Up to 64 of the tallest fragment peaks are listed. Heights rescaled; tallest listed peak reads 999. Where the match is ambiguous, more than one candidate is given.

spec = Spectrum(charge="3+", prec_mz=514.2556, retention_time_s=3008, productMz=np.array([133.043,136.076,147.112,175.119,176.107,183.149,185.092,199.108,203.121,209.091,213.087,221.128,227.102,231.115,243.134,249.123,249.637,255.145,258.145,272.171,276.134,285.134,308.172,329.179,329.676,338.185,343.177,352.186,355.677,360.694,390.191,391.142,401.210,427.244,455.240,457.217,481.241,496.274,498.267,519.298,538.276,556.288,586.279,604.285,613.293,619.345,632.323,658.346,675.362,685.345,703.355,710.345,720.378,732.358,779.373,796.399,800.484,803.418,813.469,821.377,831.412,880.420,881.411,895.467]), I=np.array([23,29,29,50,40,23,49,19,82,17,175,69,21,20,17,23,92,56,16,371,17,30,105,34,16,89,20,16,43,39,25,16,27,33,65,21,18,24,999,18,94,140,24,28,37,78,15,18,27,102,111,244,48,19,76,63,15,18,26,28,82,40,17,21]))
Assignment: VAHFTFQPDPEPR (99%)
Precursor mass error: -1.3 ppm
Explained intensity: 75%
Protein match: 2-oxoisovalerate dehydrogenase subunit beta, mitochondrial (BCKDHB, P21953)
Protein positions: 51-63
Organism: Homo sapiens
Observed mass: 1539.745 Da
Ion assignments: 175.119: y1, 272.171: y2, 401.210: y3, 498.267: y4, 249.637: y4^2, 613.293: y5, 710.345: y6, 355.677: y6^2, 308.172: b3, 455.240: b4, 556.288: b5, 703.355: b6, 831.412: b7, 255.145: y2-NH3, 481.241: y4-NH3, 821.377: y7-NH3, 538.276: b5-H2O, 685.345: b6-H2O, 343.177: b6-H2O^2, 427.244: a4, 675.362: a6, 803.418: a7, 185.092: internal PD-CO, 199.108: internal PE-CO, 209.091: internal PE-H2O, 213.087: internal PD, 221.128: internal FT-CO, 227.102: internal PE, 249.123: internal FT, 276.134: internal FQ, 285.134: internal HF, 457.217: internal AHFT

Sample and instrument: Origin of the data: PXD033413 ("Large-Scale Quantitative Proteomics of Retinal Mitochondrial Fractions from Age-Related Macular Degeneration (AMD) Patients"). Sample: Homo sapiens. The sample: material: retinal pigment epithelium, organelle-enriched fraction; clinical group: early AMD (Minnesota Grading System stage 2). Enzymatic digestion was performed using trypsin. Note that the instrument was Orbitrap Fusion Lumos.